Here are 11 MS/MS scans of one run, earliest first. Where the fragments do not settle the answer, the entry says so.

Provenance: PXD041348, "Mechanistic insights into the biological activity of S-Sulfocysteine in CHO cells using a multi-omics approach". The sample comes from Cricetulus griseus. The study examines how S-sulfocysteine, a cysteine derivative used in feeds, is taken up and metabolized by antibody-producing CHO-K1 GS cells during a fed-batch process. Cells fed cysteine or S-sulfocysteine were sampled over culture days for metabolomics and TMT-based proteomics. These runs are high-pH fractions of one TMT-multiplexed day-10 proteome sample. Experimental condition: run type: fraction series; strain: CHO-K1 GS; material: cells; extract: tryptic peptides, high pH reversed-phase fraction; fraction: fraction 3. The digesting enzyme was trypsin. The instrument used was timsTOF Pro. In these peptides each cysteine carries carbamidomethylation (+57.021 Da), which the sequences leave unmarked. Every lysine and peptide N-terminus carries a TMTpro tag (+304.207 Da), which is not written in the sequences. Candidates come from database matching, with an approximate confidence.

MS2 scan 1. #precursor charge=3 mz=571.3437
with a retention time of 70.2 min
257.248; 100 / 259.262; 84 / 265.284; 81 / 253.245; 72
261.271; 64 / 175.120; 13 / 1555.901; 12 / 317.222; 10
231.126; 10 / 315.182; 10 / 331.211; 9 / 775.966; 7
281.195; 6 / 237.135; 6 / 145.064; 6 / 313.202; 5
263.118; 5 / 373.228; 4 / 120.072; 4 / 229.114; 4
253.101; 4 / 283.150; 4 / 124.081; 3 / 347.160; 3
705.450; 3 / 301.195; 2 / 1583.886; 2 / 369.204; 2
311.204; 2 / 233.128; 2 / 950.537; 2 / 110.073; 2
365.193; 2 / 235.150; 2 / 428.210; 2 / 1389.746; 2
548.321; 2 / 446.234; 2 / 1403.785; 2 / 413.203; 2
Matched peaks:
175.120  y1
331.211  y3
446.234  y4
705.450  b4
Possible sequences: {"SVTLKEDGVR": "moderate"}

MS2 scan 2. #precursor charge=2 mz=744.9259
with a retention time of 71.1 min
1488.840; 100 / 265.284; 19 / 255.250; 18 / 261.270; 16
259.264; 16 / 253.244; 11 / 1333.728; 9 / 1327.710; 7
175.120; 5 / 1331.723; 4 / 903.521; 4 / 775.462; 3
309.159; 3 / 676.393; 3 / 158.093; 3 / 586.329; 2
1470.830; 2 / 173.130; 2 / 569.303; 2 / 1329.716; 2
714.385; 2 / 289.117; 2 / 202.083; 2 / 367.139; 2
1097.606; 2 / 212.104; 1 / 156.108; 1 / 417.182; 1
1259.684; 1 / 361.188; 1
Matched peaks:
158.093  y1-NH3
175.120  y1
569.303  y6-NH3
586.329  y6
676.393  b5
714.385  y7
775.462  b6
903.521  b7
1097.606  y12
1488.840  prec
Possible sequences: {"SGGGLVQPGGSLR": "strong"}

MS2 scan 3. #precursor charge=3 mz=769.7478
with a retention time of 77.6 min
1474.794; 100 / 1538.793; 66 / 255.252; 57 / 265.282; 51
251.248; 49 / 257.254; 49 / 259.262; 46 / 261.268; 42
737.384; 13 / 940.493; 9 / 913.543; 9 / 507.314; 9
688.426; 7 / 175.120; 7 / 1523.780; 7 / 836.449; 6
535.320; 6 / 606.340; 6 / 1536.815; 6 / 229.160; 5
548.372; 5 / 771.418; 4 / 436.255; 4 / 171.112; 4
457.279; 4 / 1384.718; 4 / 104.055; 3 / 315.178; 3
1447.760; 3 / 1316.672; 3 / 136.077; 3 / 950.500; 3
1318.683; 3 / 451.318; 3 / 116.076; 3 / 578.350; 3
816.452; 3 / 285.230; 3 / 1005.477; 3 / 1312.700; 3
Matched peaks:
104.055  M immonium
451.318  y1
457.279  y6²⁺
548.372  y2
578.350  a3
606.340  b3
688.426  y4
737.384  b4
836.449  b5
913.543  y6
950.500  b6
Possible sequences: {"SDVMVNSQQTPQGT[Dehydrated]PK": "weak"}

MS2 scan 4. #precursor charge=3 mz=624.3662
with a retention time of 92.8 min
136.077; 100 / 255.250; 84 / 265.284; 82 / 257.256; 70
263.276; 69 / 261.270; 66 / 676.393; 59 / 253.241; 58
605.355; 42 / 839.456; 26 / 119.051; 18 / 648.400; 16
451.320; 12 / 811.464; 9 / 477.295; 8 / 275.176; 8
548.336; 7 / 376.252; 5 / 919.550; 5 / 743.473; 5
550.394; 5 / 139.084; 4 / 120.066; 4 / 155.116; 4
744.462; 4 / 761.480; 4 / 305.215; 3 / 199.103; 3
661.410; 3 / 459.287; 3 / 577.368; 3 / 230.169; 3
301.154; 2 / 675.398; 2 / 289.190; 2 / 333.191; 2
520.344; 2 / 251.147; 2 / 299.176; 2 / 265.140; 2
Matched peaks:
136.077  Y immonium
305.215  intact tag
376.252  b1
451.320  y1
459.287  b2-H2O
477.295  b2
520.344  a3
548.336  b3
550.394  y2
605.355  b4
648.400  a5
676.393  b5
743.473  y4-H2O
744.462  y4-NH3
761.480  y4
811.464  a6
839.456  b6
919.550  y6
Possible sequences: {"ATAGAYIASQT[Dehydrated]VK": "strong"}

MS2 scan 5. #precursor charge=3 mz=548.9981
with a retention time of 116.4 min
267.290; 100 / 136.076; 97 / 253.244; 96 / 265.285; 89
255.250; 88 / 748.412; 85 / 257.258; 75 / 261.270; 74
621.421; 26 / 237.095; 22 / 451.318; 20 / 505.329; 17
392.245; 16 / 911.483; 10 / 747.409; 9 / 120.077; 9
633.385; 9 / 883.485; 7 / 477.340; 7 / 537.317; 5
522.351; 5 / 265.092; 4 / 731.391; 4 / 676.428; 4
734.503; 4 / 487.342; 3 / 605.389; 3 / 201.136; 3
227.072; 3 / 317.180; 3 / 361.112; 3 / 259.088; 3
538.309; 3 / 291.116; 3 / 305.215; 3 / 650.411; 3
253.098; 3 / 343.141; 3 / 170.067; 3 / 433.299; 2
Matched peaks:
136.076  Y immonium
305.215  intact tag
392.245  b1
451.318  y1
505.329  b2
605.389  a3
621.421  y3
633.385  b3
731.391  b4-NH3
734.503  y4
748.412  b4
883.485  a5
911.483  b5
Possible sequences: {"SLQDYIAVK": "very strong"}

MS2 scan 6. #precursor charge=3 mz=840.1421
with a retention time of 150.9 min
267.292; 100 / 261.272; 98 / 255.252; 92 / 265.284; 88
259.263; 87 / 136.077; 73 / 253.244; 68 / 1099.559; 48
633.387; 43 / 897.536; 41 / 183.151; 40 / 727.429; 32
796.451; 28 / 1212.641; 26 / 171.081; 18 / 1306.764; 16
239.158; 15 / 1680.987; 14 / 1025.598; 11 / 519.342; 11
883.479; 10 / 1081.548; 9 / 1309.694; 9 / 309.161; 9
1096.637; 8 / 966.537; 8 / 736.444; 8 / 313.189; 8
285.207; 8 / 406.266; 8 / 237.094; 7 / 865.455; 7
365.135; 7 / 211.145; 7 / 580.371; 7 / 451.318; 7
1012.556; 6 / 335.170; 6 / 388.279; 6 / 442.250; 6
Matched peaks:
136.077  Y immonium
313.189  internal-LAQ
406.266  b1
519.342  b2
633.387  b3
727.429  y3
796.451  b4
883.479  b5
897.536  y5
1025.598  y6
1081.548  b7-H2O
1096.637  y7
1099.559  b7
1212.641  b8
1306.764  y9
1309.694  b9
Possible sequences: {"TINYSTDLPLAQGIKFE": "very strong"}

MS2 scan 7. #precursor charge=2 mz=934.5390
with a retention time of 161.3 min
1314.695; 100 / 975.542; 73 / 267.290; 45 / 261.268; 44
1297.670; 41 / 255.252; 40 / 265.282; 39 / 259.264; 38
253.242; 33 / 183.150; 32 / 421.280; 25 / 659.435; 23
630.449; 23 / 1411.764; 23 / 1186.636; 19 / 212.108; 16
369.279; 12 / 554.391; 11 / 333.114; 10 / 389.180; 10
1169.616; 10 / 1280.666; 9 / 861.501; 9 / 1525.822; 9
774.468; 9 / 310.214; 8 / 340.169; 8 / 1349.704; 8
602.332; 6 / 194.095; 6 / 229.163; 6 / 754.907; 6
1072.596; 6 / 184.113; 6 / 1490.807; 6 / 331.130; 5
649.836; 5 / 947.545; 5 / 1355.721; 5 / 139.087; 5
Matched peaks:
310.214  internal-PLV
554.391  y5
659.435  b3
774.468  b4
861.501  b5
947.545  a6
975.542  b6
1072.596  b7
1169.616  b8-NH3
1186.636  b8
1297.670  b9-NH3
1314.695  b9
Possible sequences: {"QLIDSNPNQPLVIL": "very strong"}

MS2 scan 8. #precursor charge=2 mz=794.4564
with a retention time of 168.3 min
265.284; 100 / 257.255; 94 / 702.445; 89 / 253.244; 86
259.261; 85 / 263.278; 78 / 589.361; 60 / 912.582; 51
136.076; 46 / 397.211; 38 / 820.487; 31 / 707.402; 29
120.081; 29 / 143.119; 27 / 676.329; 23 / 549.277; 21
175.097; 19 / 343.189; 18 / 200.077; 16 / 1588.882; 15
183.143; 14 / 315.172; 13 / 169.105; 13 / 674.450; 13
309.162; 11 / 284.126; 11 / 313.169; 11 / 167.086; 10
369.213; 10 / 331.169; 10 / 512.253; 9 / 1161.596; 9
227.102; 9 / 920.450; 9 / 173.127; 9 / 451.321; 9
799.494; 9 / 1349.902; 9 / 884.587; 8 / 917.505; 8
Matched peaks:
120.081  F immonium
284.126  internal-PEG
589.361  b3
674.450  a4
676.329  y6
702.445  b4
799.494  b5
884.587  a6
912.582  b6
Possible sequences: {"GVQIPLPEGINF": "moderate"}

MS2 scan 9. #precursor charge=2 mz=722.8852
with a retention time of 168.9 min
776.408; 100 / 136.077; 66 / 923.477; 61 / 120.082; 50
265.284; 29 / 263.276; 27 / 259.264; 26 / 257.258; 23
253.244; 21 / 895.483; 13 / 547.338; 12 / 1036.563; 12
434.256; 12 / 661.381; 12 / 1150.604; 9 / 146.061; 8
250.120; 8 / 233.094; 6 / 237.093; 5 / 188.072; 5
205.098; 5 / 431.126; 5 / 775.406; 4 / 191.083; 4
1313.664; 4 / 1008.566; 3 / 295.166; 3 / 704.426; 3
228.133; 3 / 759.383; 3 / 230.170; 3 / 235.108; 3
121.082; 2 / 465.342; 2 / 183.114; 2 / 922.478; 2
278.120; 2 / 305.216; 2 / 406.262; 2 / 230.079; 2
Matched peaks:
120.082  F immonium
136.077  Y immonium
228.133  internal-LN
295.166  y2
305.216  intact tag
406.262  a1
434.256  b1
547.338  b2
661.381  b3
759.383  b4-NH3
776.408  b4
895.483  a5
923.477  b5
1008.566  a6
1036.563  b6
1150.604  b7
1313.664  b8
Possible sequences: {"ELNDFINYL": "very strong"}

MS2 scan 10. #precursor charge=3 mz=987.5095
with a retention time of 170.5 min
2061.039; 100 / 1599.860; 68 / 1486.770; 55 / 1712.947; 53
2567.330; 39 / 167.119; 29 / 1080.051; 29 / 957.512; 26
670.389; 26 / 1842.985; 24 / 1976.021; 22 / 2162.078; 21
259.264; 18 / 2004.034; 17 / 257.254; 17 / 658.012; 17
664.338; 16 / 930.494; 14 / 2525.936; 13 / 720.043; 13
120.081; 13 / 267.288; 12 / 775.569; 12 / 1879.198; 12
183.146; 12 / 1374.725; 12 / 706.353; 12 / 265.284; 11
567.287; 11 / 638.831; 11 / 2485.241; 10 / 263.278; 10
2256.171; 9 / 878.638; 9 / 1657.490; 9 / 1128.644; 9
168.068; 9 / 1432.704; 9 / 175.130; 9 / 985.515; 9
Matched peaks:
120.081  F immonium
638.831  b9²⁺
670.389  b3
706.353  y6
1486.770  b11
1599.860  b12
1712.947  b13
1976.021  a15
2004.034  b15
2061.039  b16
Possible sequences: {"DHLPPPGEEPLILMCGPPPMIQFA": "strong"}

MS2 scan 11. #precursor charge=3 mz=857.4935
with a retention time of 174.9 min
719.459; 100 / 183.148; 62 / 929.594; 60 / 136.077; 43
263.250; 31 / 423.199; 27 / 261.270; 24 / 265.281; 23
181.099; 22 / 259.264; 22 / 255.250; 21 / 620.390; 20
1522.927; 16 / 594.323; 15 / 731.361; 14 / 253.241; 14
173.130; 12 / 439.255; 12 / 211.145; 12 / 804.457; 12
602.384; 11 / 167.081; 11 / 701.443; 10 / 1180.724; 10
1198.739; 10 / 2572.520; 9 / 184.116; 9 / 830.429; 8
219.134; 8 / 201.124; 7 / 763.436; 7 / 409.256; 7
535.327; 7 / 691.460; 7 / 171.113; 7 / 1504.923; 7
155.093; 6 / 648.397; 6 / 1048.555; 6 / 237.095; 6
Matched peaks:
136.077  Y immonium
183.148  internal-PL-CO
201.124  y2-H2O
211.145  internal-PL
219.134  y2
439.255  internal-PIID
535.327  internal-PNIPI
594.323  internal-PTAPNI
602.384  b3-H2O
620.390  b3
701.443  b4-H2O
719.459  b4
731.361  internal-PIIDYE
929.594  b6
1048.555  y9
1180.724  b9-H2O
1198.739  b9
1504.923  b12-H2O
1522.927  b12
Possible sequences: {"ITTVPLPTAPNIPIIDYEVSI": "strong"}